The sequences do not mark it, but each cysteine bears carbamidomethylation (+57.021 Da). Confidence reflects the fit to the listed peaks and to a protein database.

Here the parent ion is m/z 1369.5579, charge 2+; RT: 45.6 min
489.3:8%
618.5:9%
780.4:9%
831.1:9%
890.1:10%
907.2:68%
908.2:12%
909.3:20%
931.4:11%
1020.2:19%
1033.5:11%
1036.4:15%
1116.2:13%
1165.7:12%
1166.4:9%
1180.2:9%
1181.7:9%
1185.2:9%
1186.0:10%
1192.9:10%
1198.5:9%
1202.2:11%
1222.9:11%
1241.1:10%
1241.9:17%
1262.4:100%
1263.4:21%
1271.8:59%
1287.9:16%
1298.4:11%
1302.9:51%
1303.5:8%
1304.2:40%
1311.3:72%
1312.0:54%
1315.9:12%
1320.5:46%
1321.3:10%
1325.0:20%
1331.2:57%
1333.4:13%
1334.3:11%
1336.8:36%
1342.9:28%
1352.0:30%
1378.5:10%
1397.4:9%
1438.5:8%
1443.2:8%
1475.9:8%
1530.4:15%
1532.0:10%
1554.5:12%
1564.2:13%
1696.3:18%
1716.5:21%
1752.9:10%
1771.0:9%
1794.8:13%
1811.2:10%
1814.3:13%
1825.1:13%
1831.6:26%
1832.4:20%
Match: LAALALASSENS[Phospho]ST[Phospho]PEECEEVNEK
Certainty: very weak
Close rivals: LAALALAS[Phospho]SENSST[Phospho]PEECEEVNEK [very weak]; LAALALASS[Phospho]ENSST[Phospho]PEECEEVNEK [very weak]; LAALALASSENSS[Phospho]T[Phospho]PEECEEVNEK [very weak]
The peaks do not settle the modification site.
Observed mass: 2737.101 Da
Assigned peaks for the leading candidate: 489.3: y4, 780.4: b9-H2O, 907.2: y7, 908.2: y7 iso1, 1036.4: y8, 1192.9: y21-H3PO4^2, 1241.9: y21^2, 1262.4: y10, 1263.4: y10 iso1, 1320.5: p-H3PO4^2, 1378.5: b14-H3PO4, 1530.4: y12, 1831.6: b17

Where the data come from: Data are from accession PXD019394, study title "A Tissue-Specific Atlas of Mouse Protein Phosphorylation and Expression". Biological source: Mus musculus. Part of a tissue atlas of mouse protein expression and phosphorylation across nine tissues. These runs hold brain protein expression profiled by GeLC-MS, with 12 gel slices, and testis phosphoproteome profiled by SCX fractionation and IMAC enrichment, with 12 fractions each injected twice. Sample details: run type: fraction series; material: testis; extract: phosphopeptides, SCX-IMAC enrichment; fraction: 2. The proteins had been digested by trypsin. MS2 spectra: CID, acquired on LTQ Orbitrap. Expect fragment mass errors of up to 0.5 m/z.